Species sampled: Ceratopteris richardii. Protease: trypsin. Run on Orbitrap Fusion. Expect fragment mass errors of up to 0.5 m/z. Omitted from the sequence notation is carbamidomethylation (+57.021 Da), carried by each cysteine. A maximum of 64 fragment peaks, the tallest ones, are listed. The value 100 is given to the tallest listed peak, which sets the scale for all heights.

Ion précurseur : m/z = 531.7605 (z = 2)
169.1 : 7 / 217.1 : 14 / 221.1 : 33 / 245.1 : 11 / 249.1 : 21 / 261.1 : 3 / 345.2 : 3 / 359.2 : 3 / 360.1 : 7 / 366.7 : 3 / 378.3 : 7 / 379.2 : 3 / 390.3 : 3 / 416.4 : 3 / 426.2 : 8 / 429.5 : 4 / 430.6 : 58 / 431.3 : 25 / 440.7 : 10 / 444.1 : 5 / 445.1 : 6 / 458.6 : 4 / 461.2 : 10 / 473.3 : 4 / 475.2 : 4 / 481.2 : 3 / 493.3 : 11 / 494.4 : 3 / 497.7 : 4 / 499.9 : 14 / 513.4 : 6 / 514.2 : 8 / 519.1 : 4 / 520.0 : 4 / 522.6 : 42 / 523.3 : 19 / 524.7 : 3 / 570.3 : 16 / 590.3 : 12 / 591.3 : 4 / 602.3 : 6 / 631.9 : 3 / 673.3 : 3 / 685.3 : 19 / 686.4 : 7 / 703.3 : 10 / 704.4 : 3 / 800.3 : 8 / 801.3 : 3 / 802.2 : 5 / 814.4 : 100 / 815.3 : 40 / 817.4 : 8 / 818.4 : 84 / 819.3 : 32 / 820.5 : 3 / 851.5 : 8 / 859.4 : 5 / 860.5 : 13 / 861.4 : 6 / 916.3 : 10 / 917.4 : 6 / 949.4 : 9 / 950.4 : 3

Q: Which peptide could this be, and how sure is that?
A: IMDLEAENK
Estimated confidence: confident, 99%
Other candidates: none close

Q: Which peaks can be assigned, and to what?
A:
| m/z | ion |
|---|---|
| 261.1 | y2+ |
| 461.2 | y4+ |
| 590.3 | y5+ |
| 703.3 | y6+ |
| 818.4 | y7+ |
| 949.4 | y8+ |
| 475.2 | y8++ |
| 245.1 | b2+ |
| 360.1 | b3+ |
| 473.3 | b4+ |
| 602.3 | b5+ |
| 673.3 | b6+ |
| 802.2 | b7+ |
| 916.3 | b8+ |
| 444.1 | y4-NH3+ |
| 685.3 | y6-H2O+ |
| 800.3 | y7-H2O+ |
| 217.1 | a2+ |
| 522.6 | precursor-H2O++ |
| 591.3 | y5+ 13C |
| 704.4 | y6+ 13C |
| 819.3 | y7+ 13C |
| 917.4 | b8+ 13C |
| 950.4 | y8+ 13C |

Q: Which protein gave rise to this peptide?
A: GDSL esterase/lipase (KP509_31G059800, A0A8T2QZ78), residues 167 to 175.

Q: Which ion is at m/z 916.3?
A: The ion observed at m/z 916.3 is b8+. It represents the first 8 residues (IMDLEAEN), charge 1+.